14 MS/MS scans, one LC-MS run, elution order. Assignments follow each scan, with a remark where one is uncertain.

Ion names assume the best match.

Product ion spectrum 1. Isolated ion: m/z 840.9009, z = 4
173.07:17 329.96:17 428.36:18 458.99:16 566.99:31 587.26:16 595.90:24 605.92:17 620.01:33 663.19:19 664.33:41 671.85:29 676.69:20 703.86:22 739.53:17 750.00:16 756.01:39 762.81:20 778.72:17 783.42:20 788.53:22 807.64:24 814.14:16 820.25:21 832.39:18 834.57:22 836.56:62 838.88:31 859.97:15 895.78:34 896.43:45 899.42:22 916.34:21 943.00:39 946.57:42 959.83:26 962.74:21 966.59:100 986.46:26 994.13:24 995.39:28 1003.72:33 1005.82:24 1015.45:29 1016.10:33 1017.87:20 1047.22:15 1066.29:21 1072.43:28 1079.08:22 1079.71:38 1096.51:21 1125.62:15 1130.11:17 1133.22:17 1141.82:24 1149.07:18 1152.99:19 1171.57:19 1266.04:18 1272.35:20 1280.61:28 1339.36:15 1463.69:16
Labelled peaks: 664.33 [y(6)] | 916.34 [y(8)] | 458.99 [y(8)²⁺] | 1079.71 [y(9)] | 859.97 [y(22)³⁺] | 783.42 [b(7)] | 896.43 [b(8)] | 620.01 [b(11)²⁺] | 838.88 [b(15)²⁺] | 895.78 [b(16)²⁺] | 959.83 [b(17)²⁺] | 1003.72 [b(18)²⁺] | 899.42 [y(8)-NH3 or b(23)³⁺]
Best candidate: VVRPDSELGERPPEDNQSFQYDHEAFLGK isolated at M+1
P(correct): 45%
Lower-ranked matches: VVRPDSELGERPPEDNQSFQ[+0.9840]YDHEAFLGK, 35%; VVRPDSELGERPPEDNQ[+0.9840]SFQYDHEAFLGK, 5%
From protein: Reticulocalbin-1 (RCN1, Q15293); Location: 38-66

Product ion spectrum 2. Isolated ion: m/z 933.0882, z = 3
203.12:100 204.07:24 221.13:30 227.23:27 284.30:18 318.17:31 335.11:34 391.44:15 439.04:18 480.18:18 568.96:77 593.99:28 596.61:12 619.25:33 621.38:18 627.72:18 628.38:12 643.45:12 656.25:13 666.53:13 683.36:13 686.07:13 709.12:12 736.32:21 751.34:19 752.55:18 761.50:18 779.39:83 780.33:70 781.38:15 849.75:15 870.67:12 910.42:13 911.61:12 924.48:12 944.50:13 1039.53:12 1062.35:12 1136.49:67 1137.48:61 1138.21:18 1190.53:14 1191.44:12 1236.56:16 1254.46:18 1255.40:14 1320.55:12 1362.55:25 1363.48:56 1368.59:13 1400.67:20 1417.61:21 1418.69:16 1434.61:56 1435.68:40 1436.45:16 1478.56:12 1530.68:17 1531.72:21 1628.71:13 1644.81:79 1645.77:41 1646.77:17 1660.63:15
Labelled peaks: 666.53 [y(5)] | 910.42 [y(7)] | 1039.53 [y(8)] | 1136.49 [y(9)] | 568.96 [y(9)²⁺] | 1362.55 [y(11)] | 480.18 [b(4)] | 779.39 [b(7)] | 1062.35 [b(9)] | 596.61 [b(10)²⁺] | 1320.55 [b(11)] | 944.50 [b(16)²⁺] | 761.50 [b(7)-H2O] | 1417.61 [b(12)-H2O] | 751.34 [a(7)] | 439.04 [y(3) or b(8)²⁺] | 1137.48 [y(9) iso1] | 1418.69 [b(12)-H2O iso1]
Best candidate: RPPEPTTPWQ[+0.9840]EDPEPEDENLYEK
P(correct): 25%
Lower-ranked matches: RPPEPTTPWQEDPEPEDENLYEK isolated at M+1, 15%

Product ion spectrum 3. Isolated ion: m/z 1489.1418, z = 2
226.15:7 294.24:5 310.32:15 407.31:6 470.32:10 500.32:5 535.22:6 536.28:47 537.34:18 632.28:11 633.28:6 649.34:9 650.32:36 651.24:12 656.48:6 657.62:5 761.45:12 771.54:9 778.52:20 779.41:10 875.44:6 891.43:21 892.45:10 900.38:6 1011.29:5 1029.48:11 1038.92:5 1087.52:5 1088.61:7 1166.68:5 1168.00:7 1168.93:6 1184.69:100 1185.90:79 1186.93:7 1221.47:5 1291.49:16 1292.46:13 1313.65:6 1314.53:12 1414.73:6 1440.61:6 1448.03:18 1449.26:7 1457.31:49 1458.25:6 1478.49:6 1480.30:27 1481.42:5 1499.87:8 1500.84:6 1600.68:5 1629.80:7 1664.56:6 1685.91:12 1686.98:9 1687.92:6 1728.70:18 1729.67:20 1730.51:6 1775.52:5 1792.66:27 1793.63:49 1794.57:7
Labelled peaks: 310.32 [y(2)] | 536.28 [y(4)] | 650.32 [y(5)] | 778.52 [y(6)] | 891.43 [y(7)] | 1087.52 [y(9)] | 1184.69 [y(10)] | 1313.65 [y(11)] | 1499.87 [y(12)] | 1685.91 [y(14)] | 1038.92 [y(17)²⁺] | 226.15 [b(2)] | 470.32 [b(4)] | 656.48 [b(5)] | 771.54 [b(6)] | 900.38 [b(7)] | 1029.48 [b(8)] | 1291.49 [b(10)] | 1792.66 [b(14)] | 632.28 [y(5)-H2O] | 761.45 [y(6)-NH3] | 1166.68 [y(10)-H2O] | 1775.52 [b(14)-NH3] | 537.34 [y(4) iso1] | 651.24 [y(5) iso1] | 779.41 [y(6) iso1] | 892.45 [y(7) iso1] | 1292.46 [b(10) iso1] | 1500.84 [y(12) iso1] | 1686.98 [y(14) iso1]
Best candidate: KPEDWDEEM[+15.9949]DGEWEPPVIQNPEYK isolated at M+1
P(correct): 40%

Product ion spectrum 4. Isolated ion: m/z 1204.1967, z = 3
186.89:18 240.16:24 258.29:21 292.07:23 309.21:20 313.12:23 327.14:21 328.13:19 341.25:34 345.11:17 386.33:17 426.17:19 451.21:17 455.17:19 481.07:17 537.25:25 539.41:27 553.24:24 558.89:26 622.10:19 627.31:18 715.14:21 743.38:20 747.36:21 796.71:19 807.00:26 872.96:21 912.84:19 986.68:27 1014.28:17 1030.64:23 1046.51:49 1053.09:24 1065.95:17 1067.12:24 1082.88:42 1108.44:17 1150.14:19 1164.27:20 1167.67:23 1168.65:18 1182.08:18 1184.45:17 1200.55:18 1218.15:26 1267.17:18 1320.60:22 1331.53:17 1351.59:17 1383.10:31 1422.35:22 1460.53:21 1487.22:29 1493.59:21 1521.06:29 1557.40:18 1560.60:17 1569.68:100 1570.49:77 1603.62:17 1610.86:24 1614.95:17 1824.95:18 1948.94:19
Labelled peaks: 747.36 [y(6)] | 1167.67 [y(9)] | 1351.59 [y(11)] | 1521.06 [y(26)²⁺] | 1569.68 [y(27)²⁺] | 345.11 [b(3)] | 1610.86 [b(15)] | 1320.60 [y(21)-H2O²⁺] | 327.14 [b(3)-H2O] | 455.17 [b(4)-H2O] | 553.24 [b(5)-NH3] | 1493.59 [b(14)-H2O] | 1168.65 [y(9) iso1]
Best candidate: ESQQPPGGGDTDRWVEEQ[+0.9840]FDLAQYEEQDDIK
P(correct): 35%
Lower-ranked matches: ESQQPPGGGDTDRWVEEQFDLAQYEEQDDIK isolated at M+1, 30%; ESQQPPGGGDTDRWVEEQFDLAQ[+0.9840]YEEQDDIK, 20%
From protein: Rho guanine nucleotide exchange factor TIAM1 (TIAM1, Q13009); Location: 1470-1500

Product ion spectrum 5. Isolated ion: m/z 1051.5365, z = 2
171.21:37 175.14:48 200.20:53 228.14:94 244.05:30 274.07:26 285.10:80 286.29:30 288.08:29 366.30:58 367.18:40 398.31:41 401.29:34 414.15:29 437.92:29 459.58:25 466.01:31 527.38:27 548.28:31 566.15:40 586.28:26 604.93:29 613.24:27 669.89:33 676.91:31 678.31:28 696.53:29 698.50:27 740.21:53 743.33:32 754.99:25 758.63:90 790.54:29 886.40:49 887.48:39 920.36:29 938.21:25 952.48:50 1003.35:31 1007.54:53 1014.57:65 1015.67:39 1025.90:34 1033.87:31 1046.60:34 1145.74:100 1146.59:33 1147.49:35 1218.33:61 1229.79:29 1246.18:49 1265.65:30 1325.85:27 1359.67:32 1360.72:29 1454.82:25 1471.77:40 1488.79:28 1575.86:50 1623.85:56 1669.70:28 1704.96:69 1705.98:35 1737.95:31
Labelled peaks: 175.14 [y(1)] | 288.08 [y(2)] | 401.29 [y(3)] | 758.63 [y(7)] | 886.40 [y(8)] | 1014.57 [y(9)] | 1145.74 [y(10)] | 1359.67 [y(12)] | 1488.79 [y(13)] | 1575.86 [y(14)] | 1704.96 [y(15)] | 938.21 [y(17)²⁺] | 228.14 [b(2)] | 285.10 [b(3)] | 398.31 [b(4)] | 527.38 [b(5)] | 743.33 [b(7)] | 200.20 [a(2)] | 586.28 [y(5) or a(6)] | 1015.67 [y(9) iso1] | 1146.59 [y(10) iso1] | 1360.72 [y(12) iso1] | 1705.98 [y(15) iso1]
Best candidate: NLGIESQ[+0.9840]DVMQQATNAILR
P(correct): 55%
Lower-ranked matches: NLGIESQDVMQQ[+0.9840]ATNAILR, 25%; NLGIESQDVMQ[+0.9840]QATNAILR, 15%
From protein: Probable ATP-dependent RNA helicase DDX46 (DDX46, Q7L014); Location: 864-882

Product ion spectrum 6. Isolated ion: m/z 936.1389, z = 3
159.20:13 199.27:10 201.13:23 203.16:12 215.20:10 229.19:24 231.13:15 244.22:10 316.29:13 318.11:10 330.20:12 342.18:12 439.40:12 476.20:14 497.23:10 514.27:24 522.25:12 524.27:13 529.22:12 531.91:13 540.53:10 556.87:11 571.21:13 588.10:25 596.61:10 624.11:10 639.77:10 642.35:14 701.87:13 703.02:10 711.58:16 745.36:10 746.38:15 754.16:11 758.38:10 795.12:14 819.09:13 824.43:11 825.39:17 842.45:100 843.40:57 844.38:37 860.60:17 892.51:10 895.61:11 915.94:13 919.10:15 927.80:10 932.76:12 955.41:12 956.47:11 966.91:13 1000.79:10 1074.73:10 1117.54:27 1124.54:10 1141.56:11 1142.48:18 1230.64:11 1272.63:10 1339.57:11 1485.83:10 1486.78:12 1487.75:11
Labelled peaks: 514.27 [y(5)] | 571.21 [y(6)] | 745.36 [y(8)] | 842.45 [y(9)] | 955.41 [y(10)] | 1141.56 [y(12)] | 1272.63 [y(13)] | 524.27 [b(5)] | 439.40 [b(8)²⁺] | 540.53 [b(10)²⁺] | 1074.73 [b(20)²⁺] | 1230.64 [b(24)²⁺] | 497.23 [y(5)-NH3] | 825.39 [y(9)-NH3] | 1124.54 [y(12)-NH3] | 701.87 [b(13)-H2O²⁺] | 758.38 [b(14)-H2O²⁺] | 843.40 [y(9) iso1]
Best candidate: EHGSLPQQTTLLDLMDALPSSGPAAQK isolated at M+1
P(correct): 85%
Share of listed intensity explained: 36%; Bond coverage: 12 of 26; From protein: Epsin-2 (EPN2, O95208); Location: 324-350

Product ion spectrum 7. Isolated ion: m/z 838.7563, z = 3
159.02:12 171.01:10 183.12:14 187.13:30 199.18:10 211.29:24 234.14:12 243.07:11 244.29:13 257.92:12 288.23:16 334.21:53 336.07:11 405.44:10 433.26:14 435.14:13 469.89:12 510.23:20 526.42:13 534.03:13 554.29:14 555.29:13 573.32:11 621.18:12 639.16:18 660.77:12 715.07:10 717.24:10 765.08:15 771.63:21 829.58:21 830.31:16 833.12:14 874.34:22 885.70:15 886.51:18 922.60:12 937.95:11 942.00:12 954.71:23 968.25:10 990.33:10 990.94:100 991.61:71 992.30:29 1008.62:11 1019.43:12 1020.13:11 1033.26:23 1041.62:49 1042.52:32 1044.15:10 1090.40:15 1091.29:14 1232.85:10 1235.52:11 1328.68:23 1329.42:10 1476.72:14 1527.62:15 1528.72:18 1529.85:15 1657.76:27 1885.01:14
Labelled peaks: 234.14 [y(2)] | 510.23 [y(4)] | 639.16 [y(5)] | 1328.68 [y(11)] | 1528.72 [y(13)] | 765.08 [y(13)²⁺] | 1657.76 [y(14)] | 829.58 [y(14)²⁺] | 990.94 [y(17)²⁺] | 1041.62 [y(18)²⁺] | 187.13 [b(2)] | 334.21 [b(3)] | 433.26 [b(4)] | 159.02 [a(2)] | 621.18 [y(5)-H2O or y(10)²⁺] | 1529.85 [y(13) iso1]
Best candidate: GEFVTPLLETVSSFRPN[+0.9840]EFESK
P(correct): 95%
Share of listed intensity explained: 37%; Bond coverage: 10 of 21; From protein: Breast cancer anti-estrogen resistance protein 3 (BCAR3, O75815); Location: 502-523

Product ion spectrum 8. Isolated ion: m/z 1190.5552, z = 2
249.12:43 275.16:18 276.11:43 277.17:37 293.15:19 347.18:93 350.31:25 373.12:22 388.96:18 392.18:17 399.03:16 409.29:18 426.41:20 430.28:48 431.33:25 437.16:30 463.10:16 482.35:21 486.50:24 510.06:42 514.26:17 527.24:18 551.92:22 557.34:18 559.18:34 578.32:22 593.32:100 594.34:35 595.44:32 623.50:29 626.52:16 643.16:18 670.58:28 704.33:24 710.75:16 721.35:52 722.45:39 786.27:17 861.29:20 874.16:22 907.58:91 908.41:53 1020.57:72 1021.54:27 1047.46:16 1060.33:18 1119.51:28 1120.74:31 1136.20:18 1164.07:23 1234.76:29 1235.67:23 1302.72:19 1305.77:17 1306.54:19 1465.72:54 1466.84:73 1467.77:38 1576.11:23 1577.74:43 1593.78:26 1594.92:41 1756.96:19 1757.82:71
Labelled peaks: 373.12 [y(3)] | 430.28 [y(4)] | 593.32 [y(5)] | 721.35 [y(6)] | 907.58 [y(7)] | 1020.57 [y(8)] | 1119.51 [y(9)] | 1234.76 [y(10)] | 1305.77 [y(11)] | 1465.72 [y(12)] | 1593.78 [y(13)] | 1756.96 [y(14)] | 437.16 [b(3)] | 786.27 [b(6)] | 704.33 [y(6)-NH3] | 249.12 [a(2)] | 409.29 [a(3)] | 594.34 [y(5) iso1] | 908.41 [y(7) iso1] | 1021.54 [y(8) iso1] | 1235.67 [y(10) iso1]
Best candidate: YLC[+57.0215]DAYQC[+57.0215]ADVIWQYGLLK isolated at M+1
P(correct): 50%
Lower-ranked matches: YLC[+57.0215]DAYQ[+0.9840]C[+57.0215]ADVIWQYGLLK, 20%; YLC[+57.0215]DAYQC[+57.0215]ADVIWQ[+0.9840]YGLLK, 15%
From protein: Glutathione S-transferase LANCL1 (LANCL1, O43813); Location: 298-316

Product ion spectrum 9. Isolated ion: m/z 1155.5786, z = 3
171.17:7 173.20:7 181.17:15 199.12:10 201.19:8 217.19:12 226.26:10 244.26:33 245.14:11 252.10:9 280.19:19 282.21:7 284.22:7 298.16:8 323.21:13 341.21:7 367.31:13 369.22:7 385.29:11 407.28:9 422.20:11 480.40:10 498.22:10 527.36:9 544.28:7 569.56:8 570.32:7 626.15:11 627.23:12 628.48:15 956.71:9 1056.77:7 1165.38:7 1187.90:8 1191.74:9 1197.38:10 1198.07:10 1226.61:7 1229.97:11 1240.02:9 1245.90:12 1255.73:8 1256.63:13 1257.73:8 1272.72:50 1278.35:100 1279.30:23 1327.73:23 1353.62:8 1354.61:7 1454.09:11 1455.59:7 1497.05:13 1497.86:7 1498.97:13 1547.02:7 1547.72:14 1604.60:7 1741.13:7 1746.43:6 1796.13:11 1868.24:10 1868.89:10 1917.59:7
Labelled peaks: 244.26 [y(2)] | 527.36 [y(5)] | 1165.38 [y(10)] | 1353.62 [y(12)] | 1547.72 [y(28)²⁺] | 956.71 [b(8)] | 1255.73 [b(11)] | 628.48 [b(11)²⁺] | 226.26 [y(2)-H2O] | 341.21 [y(3)-H2O] | 1245.90 [y(23)-H2O²⁺] | 252.10 [b(2)-H2O] | 1191.74 [b(22)-H2O²⁺] | 1354.61 [y(12) iso1]
Best candidate: RITDNDIQSLVLEIEGTNVSTTYITC[+57.0215]PADPK isolated at M+1
P(correct): 50%

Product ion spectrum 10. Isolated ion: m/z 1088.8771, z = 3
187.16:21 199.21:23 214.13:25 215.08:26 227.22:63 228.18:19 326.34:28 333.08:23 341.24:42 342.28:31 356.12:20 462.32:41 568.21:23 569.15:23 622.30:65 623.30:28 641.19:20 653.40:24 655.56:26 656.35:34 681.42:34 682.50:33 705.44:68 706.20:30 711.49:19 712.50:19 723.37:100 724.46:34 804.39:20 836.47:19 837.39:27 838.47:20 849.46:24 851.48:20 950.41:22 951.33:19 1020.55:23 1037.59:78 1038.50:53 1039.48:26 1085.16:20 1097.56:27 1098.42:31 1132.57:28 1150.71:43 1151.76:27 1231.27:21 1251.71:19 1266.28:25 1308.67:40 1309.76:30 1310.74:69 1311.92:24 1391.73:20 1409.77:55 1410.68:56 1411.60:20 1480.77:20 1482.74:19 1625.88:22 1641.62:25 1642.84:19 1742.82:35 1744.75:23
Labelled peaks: 462.32 [y(4)] | 622.30 [y(5)] | 723.37 [y(6)] | 836.47 [y(7)] | 950.41 [y(8)] | 1037.59 [y(9)] | 1150.71 [y(10)] | 1251.71 [y(11)] | 1308.67 [y(12)] | 1480.77 [y(14)] | 227.22 [b(2)] | 326.34 [b(3)] | 681.42 [b(6)] | 1097.56 [b(10)] | 1310.74 [b(12)] | 1020.55 [y(9)-NH3] | 199.21 [a(2)] | 1132.57 [y(10)-H2O or y(21)-H2O²⁺] | 1391.73 [y(13)-H2O or b(13)-H2O] | 1409.77 [b(13) or y(13)] | 623.30 [y(5) iso1] | 724.46 [y(6) iso1] | 1038.50 [y(9) iso1] | 1151.76 [y(10) iso1] | 1309.76 [y(12) iso1] | 1311.92 [b(12) iso1]
Best candidate: ILVNQLSVDDVNVLTC[+57.0215]ATGTLSNLTC[+57.0215]NNSK isolated at M+1
P(correct): 35%
Lower-ranked matches: ILVNQLSVDDVN[+0.9840]VLTC[+57.0215]ATGTLSNLTC[+57.0215]NNSK, 35%

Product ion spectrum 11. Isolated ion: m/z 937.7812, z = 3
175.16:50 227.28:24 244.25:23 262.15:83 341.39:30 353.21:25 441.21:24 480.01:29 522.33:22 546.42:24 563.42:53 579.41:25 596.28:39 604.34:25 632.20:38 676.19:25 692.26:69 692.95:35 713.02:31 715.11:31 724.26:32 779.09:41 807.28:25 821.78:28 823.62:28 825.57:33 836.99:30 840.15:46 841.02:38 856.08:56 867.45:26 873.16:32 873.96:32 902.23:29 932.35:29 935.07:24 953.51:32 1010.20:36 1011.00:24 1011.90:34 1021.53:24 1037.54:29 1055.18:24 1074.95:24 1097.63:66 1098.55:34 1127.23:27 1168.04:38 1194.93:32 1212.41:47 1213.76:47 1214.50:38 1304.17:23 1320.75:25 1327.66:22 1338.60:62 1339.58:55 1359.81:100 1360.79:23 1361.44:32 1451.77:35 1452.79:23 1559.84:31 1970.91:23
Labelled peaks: 175.16 [y(1)] | 563.42 [y(4)] | 692.26 [y(5)] | 953.51 [y(7)] | 1097.63 [y(9)] | 1212.41 [y(10)] | 1359.81 [y(11)] | 262.15 [b(2)] | 1037.54 [b(9)] | 1338.60 [b(12)] | 1451.77 [b(13)] | 546.42 [y(4)-NH3] | 244.25 [b(2)-H2O] | 1320.75 [b(12)-H2O] | 1098.55 [y(9) iso1] | 1339.58 [b(12) iso1] | 1360.79 [y(11) iso1] | 1452.79 [b(13) iso1]
Best candidate: FNLDLTHPVEDGIFDSGNFEQFLR isolated at M+1
P(correct): 90%
Share of listed intensity explained: 37%; Bond coverage: 10 of 23; From protein: Ribosomal protein eL22-like (RPL22L1, Q6P5R6); Location: 16-39

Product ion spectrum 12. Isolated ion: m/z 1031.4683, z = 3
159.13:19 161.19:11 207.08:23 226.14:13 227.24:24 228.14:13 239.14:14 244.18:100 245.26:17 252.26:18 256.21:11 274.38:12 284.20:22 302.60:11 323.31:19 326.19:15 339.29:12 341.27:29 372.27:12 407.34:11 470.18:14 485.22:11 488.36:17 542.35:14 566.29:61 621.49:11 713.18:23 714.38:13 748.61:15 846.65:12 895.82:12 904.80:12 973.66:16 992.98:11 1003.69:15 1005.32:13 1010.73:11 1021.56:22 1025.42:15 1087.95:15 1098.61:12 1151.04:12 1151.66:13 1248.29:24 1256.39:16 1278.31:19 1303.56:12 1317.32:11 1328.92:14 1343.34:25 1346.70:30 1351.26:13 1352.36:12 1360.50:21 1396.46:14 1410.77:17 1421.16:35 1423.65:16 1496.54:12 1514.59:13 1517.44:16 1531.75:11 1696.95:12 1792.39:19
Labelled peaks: none
Best candidate: unassigned

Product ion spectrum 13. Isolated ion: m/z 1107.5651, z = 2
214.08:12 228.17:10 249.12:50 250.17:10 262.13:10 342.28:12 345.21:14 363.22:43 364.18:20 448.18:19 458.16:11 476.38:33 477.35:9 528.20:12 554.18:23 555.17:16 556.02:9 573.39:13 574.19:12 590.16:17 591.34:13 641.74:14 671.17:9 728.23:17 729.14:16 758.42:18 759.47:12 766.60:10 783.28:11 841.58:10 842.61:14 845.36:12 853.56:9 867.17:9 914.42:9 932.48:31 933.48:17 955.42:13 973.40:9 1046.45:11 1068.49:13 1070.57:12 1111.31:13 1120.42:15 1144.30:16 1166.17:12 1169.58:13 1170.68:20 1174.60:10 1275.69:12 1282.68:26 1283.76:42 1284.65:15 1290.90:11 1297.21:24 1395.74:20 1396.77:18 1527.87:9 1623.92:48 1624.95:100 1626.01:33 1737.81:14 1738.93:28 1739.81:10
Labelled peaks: 554.18 [y(4)] | 728.23 [y(6)] | 841.58 [y(7)] | 1068.49 [y(9)] | 1169.58 [y(10)] | 1282.68 [y(11)] | 1395.74 [y(12)] | 1623.92 [y(14)] | 1738.93 [y(15)] | 249.12 [b(2)] | 363.22 [b(3)] | 476.38 [b(4)] | 932.48 [b(8)] | 345.21 [b(3)-H2O] | 458.16 [b(4)-H2O] | 573.39 [b(5)-H2O] | 671.17 [b(6)-NH3] | 914.42 [b(8)-H2O] | 448.18 [a(4)] | 477.35 [b(4) iso1] | 933.48 [b(8) iso1] | 1396.77 [y(12) iso1]
Best candidate: TM[+15.9949]NLN[+0.9840]PMILTNILSSPYFK
P(correct): 90%
Share of listed intensity explained: 41%; Bond coverage: 11 of 18; From protein: Pre-mRNA-splicing factor 38B (PRPF38B, Q5VTL8); Location: 55-73

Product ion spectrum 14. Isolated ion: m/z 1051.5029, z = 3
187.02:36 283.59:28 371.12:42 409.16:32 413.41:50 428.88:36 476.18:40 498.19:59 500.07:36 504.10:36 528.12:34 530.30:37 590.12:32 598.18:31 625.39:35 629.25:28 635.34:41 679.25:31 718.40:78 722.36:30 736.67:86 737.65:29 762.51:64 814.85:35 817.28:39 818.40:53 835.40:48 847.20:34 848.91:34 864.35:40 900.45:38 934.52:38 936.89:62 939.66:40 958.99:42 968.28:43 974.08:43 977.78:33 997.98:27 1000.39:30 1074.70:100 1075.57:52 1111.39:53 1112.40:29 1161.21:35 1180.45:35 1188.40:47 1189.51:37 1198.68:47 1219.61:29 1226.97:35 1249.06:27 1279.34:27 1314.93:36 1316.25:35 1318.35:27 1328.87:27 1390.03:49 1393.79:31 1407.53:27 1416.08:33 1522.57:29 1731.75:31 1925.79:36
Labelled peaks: 504.10 [y(4)] | 635.34 [y(5)] | 864.35 [y(7)] | 977.78 [y(8)] | 1074.70 [y(9)] | 1393.79 [y(12)] | 997.98 [y(18)²⁺] | 476.18 [b(5)] | 718.40 [b(7)] | 817.28 [b(8)] | 1316.25 [b(25)-H2O²⁺] | 1075.57 [y(9) iso1]
Best candidate: AFADALEVIPMALSENSGM[+15.9949]N[+0.9840]PIQTMTEVR
P(correct): 60%
Lower-ranked matches: AFADALEVIPMALSEN[+0.9840]SGM[+15.9949]NPIQTMTEVR, 10%; AFADALEVIPMALSENSGM[+15.9949]NPIQTMTEVR isolated at M+1, 5%

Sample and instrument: The study's record names Homo sapiens and Human coronavirus OC43. The study maps the subcellular location of human proteins by immuno-capture of organelles and subcellular structures from HEK293 cells carrying CRISPR-introduced endogenous tags, followed by mass spectrometry. It also profiles how protein localization changes after infection with coronavirus OC43. A centrifugation-based nuclear/organelle/cytosol fractionation complements the immunoprecipitations. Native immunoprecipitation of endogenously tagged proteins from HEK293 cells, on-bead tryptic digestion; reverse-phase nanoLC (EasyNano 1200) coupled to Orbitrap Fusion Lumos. Experimental condition: strain: HEK293; material: cells. Peptides were generated by digestion with trypsin. The fragmentation method was HCD, and the measurements were made on Orbitrap Fusion Lumos. Fragment masses are of low resolution, good to about 0.5 m/z.